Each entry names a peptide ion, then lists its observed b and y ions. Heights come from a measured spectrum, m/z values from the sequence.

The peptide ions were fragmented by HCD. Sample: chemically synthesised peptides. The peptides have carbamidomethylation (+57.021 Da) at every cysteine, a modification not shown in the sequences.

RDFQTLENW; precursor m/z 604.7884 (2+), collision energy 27
[
205.0972   450 (y1)
319.1401   370 (y2)
324.6586   20 (b5^2)
381.2007   40 (b6^2)
419.2037   40 (b3)
445.7220   30 (b7^2)
448.1827   60 (y3)
502.7434   60 (b8^2)
547.2623   200 (b4)
648.3100   350 (b5)
761.3940   579 (b6)
890.4366   999 (b7)
1004.4796   759 (b8)
]

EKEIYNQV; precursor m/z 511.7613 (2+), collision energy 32
[
118.0863   883 (y1)
246.1448   488 (y2)
258.1448   604 (b2)
360.1878   256 (y3)
387.1874   999 (b3)
389.1925   70 (b6^2)
453.2218   46 (b7^2)
500.2715   651 (b4)
523.2511   93 (y4)
636.3351   93 (y5)
663.3348   511 (b5)
777.3777   465 (b6)
893.4727   70 (y7)
905.4363   209 (b7)
]

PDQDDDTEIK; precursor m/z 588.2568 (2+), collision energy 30
[
147.1128   370 (y1)
213.0870   500 (b2)
260.1969   410 (y2)
341.1456   200 (b3)
389.2395   40 (y3)
456.1725   180 (b4)
482.2169   30 (y8^2)
490.2871   270 (y4)
571.1995   130 (b5)
605.3141   150 (y5)
686.2264   210 (b6)
720.3410   220 (y6)
787.2740   30 (b7)
835.3680   430 (y7)
916.3167   210 (b8)
963.4266   460 (y8)
1029.4008   50 (b9)
1078.4535   999 (y9)
]